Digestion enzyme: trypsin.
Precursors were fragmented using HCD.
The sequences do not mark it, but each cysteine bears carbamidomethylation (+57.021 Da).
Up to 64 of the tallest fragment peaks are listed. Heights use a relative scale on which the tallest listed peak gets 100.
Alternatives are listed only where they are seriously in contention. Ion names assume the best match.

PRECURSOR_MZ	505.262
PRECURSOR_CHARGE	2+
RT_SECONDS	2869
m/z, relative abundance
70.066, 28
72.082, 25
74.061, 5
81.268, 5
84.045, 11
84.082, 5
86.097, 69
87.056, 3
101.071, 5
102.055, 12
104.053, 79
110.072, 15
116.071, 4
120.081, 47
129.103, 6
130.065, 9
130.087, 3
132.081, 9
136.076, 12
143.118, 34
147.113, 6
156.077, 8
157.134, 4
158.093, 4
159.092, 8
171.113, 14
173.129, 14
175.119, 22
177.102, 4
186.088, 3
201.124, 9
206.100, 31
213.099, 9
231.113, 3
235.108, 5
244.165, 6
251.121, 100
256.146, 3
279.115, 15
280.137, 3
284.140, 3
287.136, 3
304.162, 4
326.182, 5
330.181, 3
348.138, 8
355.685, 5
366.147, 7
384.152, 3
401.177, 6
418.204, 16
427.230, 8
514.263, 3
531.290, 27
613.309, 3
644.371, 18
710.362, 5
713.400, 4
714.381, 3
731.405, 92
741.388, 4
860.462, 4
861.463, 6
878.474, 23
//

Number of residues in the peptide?
8 amino acid residues.

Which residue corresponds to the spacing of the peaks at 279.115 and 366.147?
The residue matching the gap of 87.032 is serine (S), residue mass 87.032.

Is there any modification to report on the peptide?
No, none.

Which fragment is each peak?
y1 +R = 175.119, y2 +E = 304.162, y3 +N = 418.204, y4 +L = 531.290, y5 +L = 644.371, y6 +S = 731.405, y7 +F = 878.474, b2 +MF = 279.115, b3 +S = 366.147, y1-NH3 = 158.093, y2-NH3 = 287.136, y3-NH3 = 401.177, y4-NH3 = 514.263, y6-H2O = 713.400, y6-NH3 = 714.381, y7-H2O = 860.462, b3-H2O = 348.138, a2 = 251.121, SL-CO internal = 173.129, SL internal = 201.124, FS internal = 235.108, imm(E-H2O) = 84.045, imm(L/I) = 86.097, imm(N) = 87.056, imm(E) = 102.055, imm(M) = 104.053, imm(F) = 120.081

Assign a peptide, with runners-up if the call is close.
MFSLLNER (prob. 0.99)